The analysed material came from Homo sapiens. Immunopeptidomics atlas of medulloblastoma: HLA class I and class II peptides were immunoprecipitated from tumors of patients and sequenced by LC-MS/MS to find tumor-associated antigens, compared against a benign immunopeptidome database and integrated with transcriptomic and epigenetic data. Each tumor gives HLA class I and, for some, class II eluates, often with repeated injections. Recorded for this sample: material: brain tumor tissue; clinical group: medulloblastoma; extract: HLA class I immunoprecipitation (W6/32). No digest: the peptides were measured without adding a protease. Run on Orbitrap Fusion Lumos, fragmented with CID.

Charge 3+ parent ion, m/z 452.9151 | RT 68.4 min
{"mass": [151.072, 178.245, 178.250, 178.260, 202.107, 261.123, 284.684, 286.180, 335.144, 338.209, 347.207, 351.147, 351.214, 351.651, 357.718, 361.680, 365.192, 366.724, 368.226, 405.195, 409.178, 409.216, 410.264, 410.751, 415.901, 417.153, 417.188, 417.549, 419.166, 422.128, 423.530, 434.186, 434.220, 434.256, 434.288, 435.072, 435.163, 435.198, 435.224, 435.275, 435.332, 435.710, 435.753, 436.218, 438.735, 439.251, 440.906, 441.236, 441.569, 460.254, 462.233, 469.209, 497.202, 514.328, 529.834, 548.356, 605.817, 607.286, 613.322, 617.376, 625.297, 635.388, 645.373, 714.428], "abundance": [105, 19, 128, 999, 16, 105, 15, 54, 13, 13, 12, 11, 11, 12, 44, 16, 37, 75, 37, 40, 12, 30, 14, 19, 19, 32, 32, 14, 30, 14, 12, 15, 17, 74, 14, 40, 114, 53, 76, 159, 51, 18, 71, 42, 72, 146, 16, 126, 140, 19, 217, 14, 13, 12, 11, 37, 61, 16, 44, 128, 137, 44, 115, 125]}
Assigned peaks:
435.275,y3 +FRI
548.356,y4 +L
635.388,y5 +S
366.724,y6^2 +P
347.207,b3 +KAF
462.233,b4 +D
625.297,b5 +Y
361.680,b6^2 +P
405.195,b7^2 +S
613.322,b10^2 +LFR
617.376,y5-H2O
714.428,y6-H2O
357.718,y6-H2O^2
439.251,y7-H2O^2
605.817,y10-H2O^2
607.286,b5-H2O
497.202,int(AFDY)
Best match: KAFDYPSLFRI (99%)
Precursor mass error: -0.2 ppm | Explained intensity: 31% | Bonds covered: 7 of 10 | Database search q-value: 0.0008 | From protein: Zinc finger protein 627 (ZNF627, Q7L945) | Position in protein: 202-212 | Species: Homo sapiens | Neutral mass: 1355.723 Da | Stretches of unproven order: K1-F3, F9-R10